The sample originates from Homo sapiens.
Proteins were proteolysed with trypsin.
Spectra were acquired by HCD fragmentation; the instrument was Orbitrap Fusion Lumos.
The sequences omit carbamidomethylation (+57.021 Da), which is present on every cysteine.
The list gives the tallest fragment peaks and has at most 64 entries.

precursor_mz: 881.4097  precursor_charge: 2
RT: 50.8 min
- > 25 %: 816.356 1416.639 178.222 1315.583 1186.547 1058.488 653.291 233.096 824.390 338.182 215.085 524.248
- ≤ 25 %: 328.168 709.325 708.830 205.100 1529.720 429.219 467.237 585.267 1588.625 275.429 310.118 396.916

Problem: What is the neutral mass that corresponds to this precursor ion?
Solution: 1760.805 Da = 2 × (m/z − 1.00728).

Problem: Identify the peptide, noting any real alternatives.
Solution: MTITEQK(gg)YEGEYR - firm

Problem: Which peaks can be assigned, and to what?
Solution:
m/z 205.100: a2
m/z 215.085: b2-H2O
m/z 233.096: b2
m/z 328.168: b3-H2O
m/z 338.182: y2
m/z 429.219: b4-H2O
m/z 524.248: y4
m/z 585.267: y8-NH3²⁺
m/z 653.291: y5
m/z 708.830: y10²⁺
m/z 816.356: y6
m/z 1058.488: y7
m/z 1186.547: y8
m/z 1315.583: y9
m/z 1416.639: y10
m/z 1529.720: y11

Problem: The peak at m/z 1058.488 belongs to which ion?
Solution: m/z 1058.488, ion y7, the last 7 residues (KYEGEYR), charge 1+.

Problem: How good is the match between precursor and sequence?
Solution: From the calculated m/z, 881.4093, an error of +0.5 ppm follows.

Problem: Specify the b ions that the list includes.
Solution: b2.